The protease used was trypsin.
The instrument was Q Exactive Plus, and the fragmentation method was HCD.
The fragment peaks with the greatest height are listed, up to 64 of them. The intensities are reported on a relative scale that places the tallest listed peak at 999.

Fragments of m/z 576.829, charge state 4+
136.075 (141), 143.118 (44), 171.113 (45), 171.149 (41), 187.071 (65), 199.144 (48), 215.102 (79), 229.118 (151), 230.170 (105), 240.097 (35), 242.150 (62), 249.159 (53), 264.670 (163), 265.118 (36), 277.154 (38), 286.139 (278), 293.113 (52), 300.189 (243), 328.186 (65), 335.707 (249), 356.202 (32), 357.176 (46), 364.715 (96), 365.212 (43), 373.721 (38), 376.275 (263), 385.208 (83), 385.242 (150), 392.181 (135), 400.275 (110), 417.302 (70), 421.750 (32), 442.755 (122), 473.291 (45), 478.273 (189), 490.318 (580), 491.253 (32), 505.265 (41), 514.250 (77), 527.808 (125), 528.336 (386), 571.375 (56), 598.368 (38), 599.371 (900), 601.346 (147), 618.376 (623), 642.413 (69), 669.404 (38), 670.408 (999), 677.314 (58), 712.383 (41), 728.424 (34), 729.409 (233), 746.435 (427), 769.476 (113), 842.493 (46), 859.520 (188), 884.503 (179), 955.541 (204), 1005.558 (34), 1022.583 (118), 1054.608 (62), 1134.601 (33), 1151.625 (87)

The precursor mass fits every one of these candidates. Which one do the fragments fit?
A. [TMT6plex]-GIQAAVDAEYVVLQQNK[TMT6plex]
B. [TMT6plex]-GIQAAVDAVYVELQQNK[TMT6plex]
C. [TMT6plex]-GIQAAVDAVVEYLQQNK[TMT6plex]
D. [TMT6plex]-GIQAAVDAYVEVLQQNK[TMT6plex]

Final answer: C, [TMT6plex]-GIQAAVDAVVEYLQQNK[TMT6plex].

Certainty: 0.99
Ion assignments: imm(Y) at 136.075, int. AV-CO at 143.118, int. AV at 171.113, int. VV-CO at 171.149, int. DA at 187.071, int. VV at 199.144, int. VD at 215.102, int. VE at 229.118, cleaved tag at 230.170, int. IQ at 242.150, int. YL-CO at 249.159, int. EY-CO at 265.118, int. YL at 277.154, int. AVD at 286.139, int. EY at 293.113, int. VVE at 328.186, int. AAVD at 357.176, y4-NH3^2+ at 365.212, y4^2+ at 373.721, y1 at 376.275, int. VDAV at 385.208, int. VEY at 392.181, b2 at 400.275, y5-NH3^2+ at 421.750, y2-NH3 at 473.291, y2 at 490.318, int. VVEY at 491.253, int. VEYL at 505.265, b3 at 528.336, a4 at 571.375, b4 at 599.371, y3-NH3 at 601.346, y3 at 618.376, a5 at 642.413, b5 at 670.408, y4-H2O at 728.424, y4-NH3 at 729.409, y4 at 746.435, b6 at 769.476, y5-NH3 at 842.493, y5 at 859.520, b7 at 884.503, b8 at 955.541, y6-NH3 at 1005.558, y6 at 1022.583, b9 at 1054.608, y7-NH3 at 1134.601, y7 at 1151.625